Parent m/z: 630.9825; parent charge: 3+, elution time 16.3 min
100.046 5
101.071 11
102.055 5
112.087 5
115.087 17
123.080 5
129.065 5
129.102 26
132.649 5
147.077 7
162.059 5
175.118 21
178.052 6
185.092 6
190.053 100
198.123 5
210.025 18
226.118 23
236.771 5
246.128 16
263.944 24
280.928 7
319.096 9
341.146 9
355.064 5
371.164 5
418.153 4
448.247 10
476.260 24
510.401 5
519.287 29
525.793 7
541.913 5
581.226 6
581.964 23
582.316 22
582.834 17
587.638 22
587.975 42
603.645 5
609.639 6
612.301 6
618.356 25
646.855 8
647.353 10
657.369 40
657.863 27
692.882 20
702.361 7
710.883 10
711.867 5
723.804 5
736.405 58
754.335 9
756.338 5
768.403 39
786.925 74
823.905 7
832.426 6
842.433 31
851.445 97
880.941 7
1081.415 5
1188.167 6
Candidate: [Acetyl]-M[Oxidation]ETSAPRAGSQVVATTAR, almost certain, 99%
Modifications: acetylation on the N-terminus and oxidation on M1; Formula: C76H131N25O29S; Calculated mass: 1889.9265 Da; Precursor error: -0.5 ppm; Measured neutral mass: 1889.926 Da; Order not shown by the fragments: P6-V12, T15-A17
Fragment matches: 190.05 b1, 851.45 y17^2, 786.93 y16^2, 736.41 y15^2, 657.37 y13^2, 842.43 y17-H2O^2, 519.29 y5, 618.36 y6, 175.12 y1, 692.88 y14^2, 101.07 Q immonium, 448.25 y4, 319.10 b2, 129.07 AG internal, 102.06 E immonium, 162.06 a1, 112.09 R-NH3 immonium

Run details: The sample is from Homo sapiens. Sample details: material: ejaculated spermatozoa. Proteins were proteolysed with trypsin. The fragmentation method was HCD.